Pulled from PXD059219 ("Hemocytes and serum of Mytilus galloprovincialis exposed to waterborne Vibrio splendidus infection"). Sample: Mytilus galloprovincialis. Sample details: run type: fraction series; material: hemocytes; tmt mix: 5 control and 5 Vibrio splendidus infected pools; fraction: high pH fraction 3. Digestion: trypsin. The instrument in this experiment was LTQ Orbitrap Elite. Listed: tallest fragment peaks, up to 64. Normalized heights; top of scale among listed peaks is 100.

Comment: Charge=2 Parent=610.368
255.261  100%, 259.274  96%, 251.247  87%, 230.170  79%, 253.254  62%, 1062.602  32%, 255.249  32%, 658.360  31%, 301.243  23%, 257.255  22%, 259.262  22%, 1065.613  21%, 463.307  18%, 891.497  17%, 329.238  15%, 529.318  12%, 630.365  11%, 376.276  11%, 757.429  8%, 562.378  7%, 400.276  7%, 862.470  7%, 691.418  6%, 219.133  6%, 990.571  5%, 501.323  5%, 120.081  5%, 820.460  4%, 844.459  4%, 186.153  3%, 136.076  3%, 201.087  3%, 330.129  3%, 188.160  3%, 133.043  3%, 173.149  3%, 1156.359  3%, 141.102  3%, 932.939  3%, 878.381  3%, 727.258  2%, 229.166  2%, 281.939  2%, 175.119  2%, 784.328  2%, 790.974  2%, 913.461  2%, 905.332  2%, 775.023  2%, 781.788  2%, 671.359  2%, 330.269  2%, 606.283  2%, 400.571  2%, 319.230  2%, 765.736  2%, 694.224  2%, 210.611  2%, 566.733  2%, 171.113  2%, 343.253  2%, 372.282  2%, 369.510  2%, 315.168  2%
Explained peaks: y1+ 376.276; y2+ 463.307; y3+ 562.378; y4+ 691.418; y5+ 820.460; y6+ 891.497; b1+ 329.238; b2+ 400.276; b3+ 529.318; b4+ 658.360; b5+ 757.429; b6+ 844.459; a1+ 301.243; a2+ 372.282; a3+ 501.323; a4+ 630.365; int. AEE 330.129; cleaved tag 230.170
Top candidate: [TMT6plex]-VAEEVSK[TMT6plex]
Match probability: 0.99
Monoisotopic mass: 1218.7225 Da
Bond coverage: 6 of 6
Protein: Electron transfer flavoprotein subunit alpha (MGAL_10B018844, A0A8B6GN87)
Protein's organism: Mytilus galloprovincialis
Neutral mass: 1218.721 Da
Order taken from the database: none